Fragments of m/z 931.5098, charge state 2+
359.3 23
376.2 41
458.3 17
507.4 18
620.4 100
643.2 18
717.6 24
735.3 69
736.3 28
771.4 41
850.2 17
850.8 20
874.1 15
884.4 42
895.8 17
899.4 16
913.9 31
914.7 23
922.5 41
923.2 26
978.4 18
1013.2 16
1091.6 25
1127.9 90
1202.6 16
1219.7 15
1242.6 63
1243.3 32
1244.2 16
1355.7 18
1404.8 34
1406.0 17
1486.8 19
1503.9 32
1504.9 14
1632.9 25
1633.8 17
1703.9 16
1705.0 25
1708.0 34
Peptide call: (+229.16)-EVGQQLQDDLMK(+229.16)
How sure: 0.99
Molecular formula: C74[13C]8H138N18[15N]2O26S | Calculated mass: 1861.0021 Da | Precursor mass error: +1.6 ppm | Intensity explained: 59% | Bond coverage: 9 of 11
Marked peaks: 376.2 is y1 +K(+229.16), 507.4 is y2 +M, 620.4 is y3 +L, 735.3 is y4 +D, 978.4 is y6 +QD, 1091.6 is y7 +L, 1219.7 is y8 +Q, 1404.8 is y10 +GQ, 1503.9 is y11 +V, 359.3 is b1 +(+229.16)-E, 458.3 is b2 +V, 643.2 is b4 +GQ, 771.4 is b5 +Q, 884.4 is b6 +L, 1242.6 is b9 +QDD, 1355.7 is b10 +L, 1202.6 is y8-NH3, 1486.8 is b11 or y11-NH3, 922.5 is precursor-H2O 2+, 736.3 is y4 M+1, 1504.9 is y11 M+1

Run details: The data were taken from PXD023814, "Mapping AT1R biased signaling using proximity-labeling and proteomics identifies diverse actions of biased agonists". The sample analysed here came from Homo sapiens. Conditions of this sample: material: cells (streptavidin-enriched proximity-labeled proteins); genotype: doxycycline-inducible AT1R-APEX overexpression; extract: biotin-streptavidin enrichment; method: TMT multiplexed labeling, Orbitrap. The protein sample was treated with trypsin for digestion. MS/MS fragmentation: CID. Fragment tolerance: 0.5 m/z.